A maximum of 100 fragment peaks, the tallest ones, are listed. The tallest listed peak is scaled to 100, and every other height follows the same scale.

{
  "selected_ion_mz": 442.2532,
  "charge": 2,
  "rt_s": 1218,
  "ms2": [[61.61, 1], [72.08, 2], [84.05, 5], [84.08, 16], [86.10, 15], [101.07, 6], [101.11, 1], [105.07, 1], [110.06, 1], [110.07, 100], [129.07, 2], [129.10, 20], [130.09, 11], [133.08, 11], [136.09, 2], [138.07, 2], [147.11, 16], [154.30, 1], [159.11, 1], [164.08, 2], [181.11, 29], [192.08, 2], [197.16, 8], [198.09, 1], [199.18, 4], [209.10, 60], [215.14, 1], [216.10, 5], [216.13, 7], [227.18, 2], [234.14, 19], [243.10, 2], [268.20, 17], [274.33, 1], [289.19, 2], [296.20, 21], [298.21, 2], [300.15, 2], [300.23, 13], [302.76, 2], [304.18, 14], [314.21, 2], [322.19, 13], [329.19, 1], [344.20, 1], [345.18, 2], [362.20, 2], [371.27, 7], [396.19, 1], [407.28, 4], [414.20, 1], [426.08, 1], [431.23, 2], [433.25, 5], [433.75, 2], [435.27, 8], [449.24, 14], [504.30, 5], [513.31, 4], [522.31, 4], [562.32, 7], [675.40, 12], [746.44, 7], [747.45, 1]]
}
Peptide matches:
- HALISQSK - 99%
Modifications: none | Formula: C38H66N12O12 | Theoretical neutral mass: 882.4923 Da | Bonds covered: 7 of 7 | From protein: Succinate--CoA ligase [ADP/GDP-forming] subunit alpha, mitochondrial (Scsalpha1, Q94522) | Observed mass: 882.492 Da | Order not shown by the fragments: none
Explained peaks: imm. Q-NH3 (84.05); imm. K-NH3 (84.08); imm. L/I (86.10); imm. Q (101.07); imm. K (101.11); imm. H (110.07); y1-H2O (129.10); y1-NH3 (130.09); y1 (147.11); a2 (181.11); internal SQ-H2O (198.09); internal LI-CO (199.18); b2 (209.10); internal SQ (216.10); y2-H2O (216.13); internal LI (227.18); y2 (234.14); internal LIS-H2O (296.20); internal ALI (298.21); b3-H2O (304.18); internal LIS (314.21); b3 (322.19); y3-H2O (344.20); y3-NH3 (345.18); y3 (362.20); a4 (407.28); y4-H2O (431.23); prec-H2O^2 (433.25); b4 (435.27); y4 (449.24); b5-H2O (504.30); b5 (522.31); y5 (562.32); y6 (675.40); y7 (746.44)

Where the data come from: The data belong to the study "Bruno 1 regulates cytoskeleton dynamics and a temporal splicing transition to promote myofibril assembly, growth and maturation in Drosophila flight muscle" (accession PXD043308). Sample source (organism): Drosophila melanogaster. The study examines how the CELF family RNA-binding protein Bruno 1 (Bru1) controls myofibril assembly, growth and maturation and a developmental splicing transition in Drosophila indirect flight muscle. Whole-proteome label-free mass spectrometry compared control (w1118) and bru1 mutant (bru1M2) flight muscle at 72 h after puparium formation and in 1-day adults, with 4 biological replicates per genotype, alongside mRNA-Seq. The sample: material: flight muscle. enzyme=trypsin. Instrument = Q Exactive HF; fragmentation = HCD.